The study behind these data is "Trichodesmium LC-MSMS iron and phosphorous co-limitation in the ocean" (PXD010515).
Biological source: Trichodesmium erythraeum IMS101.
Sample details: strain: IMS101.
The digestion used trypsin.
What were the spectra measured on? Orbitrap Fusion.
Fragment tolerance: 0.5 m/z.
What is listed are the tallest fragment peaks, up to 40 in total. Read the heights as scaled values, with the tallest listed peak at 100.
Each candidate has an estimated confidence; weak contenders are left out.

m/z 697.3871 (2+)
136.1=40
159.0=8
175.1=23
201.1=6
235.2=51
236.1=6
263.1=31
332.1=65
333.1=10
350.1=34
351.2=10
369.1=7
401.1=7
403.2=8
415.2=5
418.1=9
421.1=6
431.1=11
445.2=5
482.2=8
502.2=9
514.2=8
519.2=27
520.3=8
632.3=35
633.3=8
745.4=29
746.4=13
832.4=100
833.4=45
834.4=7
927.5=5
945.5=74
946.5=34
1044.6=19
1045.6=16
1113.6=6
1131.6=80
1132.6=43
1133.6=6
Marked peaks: y1 +R 175.1 | y3 +QD 418.1 | y4 +T 519.2 | y5 +L 632.3 | y6 +L 745.4 | y7 +S 832.4 | y8 +I 945.5 | y9 +V 1044.6 | y10 +S 1131.6 | b2 +VY 263.1 | b3 +S 350.1 | y3-NH3 401.1 | y4-NH3 502.2 | y8-H2O 927.5 | y10-H2O 1113.6 | b3-H2O 332.1 | b4-H2O 431.1 | a2 235.2 | a4 421.1 | immonium Y 136.1 | b3 13C 351.2 | y4 13C 520.3 | y5 13C 633.3 | y6 13C 746.4 | y7 13C 833.4 | y8 13C 946.5 | y9 13C 1045.6 | y10 13C 1132.6
Top hit: VYSVISLLTQDR
Certainty: almost certain
Mods: none
Mass error: -1.2 ppm
Share of listed intensity explained: 91%
Backbone bonds with an ion: 9 of 11
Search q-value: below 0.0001
Protein: Glycosyl transferase, group 1 (Tery_2168, Q113C3)
Protein positions: 610-621
Neutral mass: 1392.760 Da
Order taken from the database: V1-Y2, Q10-D11